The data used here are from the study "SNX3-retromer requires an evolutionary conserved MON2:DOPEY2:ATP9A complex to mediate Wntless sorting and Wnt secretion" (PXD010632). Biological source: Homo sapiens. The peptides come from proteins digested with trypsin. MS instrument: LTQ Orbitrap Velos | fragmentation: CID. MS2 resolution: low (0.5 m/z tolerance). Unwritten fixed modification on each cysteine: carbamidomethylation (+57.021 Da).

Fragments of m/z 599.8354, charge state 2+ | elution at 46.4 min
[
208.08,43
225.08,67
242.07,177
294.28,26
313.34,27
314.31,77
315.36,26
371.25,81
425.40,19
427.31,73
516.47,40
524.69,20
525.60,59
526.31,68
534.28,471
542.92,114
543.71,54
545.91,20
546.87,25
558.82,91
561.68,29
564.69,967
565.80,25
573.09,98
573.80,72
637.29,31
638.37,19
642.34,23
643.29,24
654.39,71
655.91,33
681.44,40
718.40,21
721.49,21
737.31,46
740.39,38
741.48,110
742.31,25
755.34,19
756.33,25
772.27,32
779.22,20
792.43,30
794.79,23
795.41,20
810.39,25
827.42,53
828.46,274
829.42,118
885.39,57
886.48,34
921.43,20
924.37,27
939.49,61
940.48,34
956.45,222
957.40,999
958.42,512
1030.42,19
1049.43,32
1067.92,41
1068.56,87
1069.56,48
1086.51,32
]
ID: IQESSQVLYK(+4) [0.99]
PTMs: a SILAC label on K10
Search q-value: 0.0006
Protein: tRNA (32-2'-O)-methyltransferase regulator THADA (THADA, Q6YHU6)
Protein positions: 693-702
Neutral mass: 1197.656 Da
Labelled peaks:
- y8, 957.40
- y8 iso1, 958.42
- y9-H2O(2+), 534.28
- y7, 828.46
- b2, 242.07
- y7 iso1, 829.42
- y6, 741.48
- y9-NH3, 1068.56
- b3, 371.25
- y2, 314.31
- y3, 427.31
- y5, 654.39
- y4, 526.31
- b2-NH3, 225.08
- y8-H2O, 939.49
- b8, 885.39
- y9-NH3 iso1, 1069.56
- b8 iso1, 886.48
- b7, 772.27
- y5-NH3, 637.29
- y7-H2O, 810.39
- y6 iso1, 742.31
- b9-H2O, 1030.42
- b7-NH3, 755.34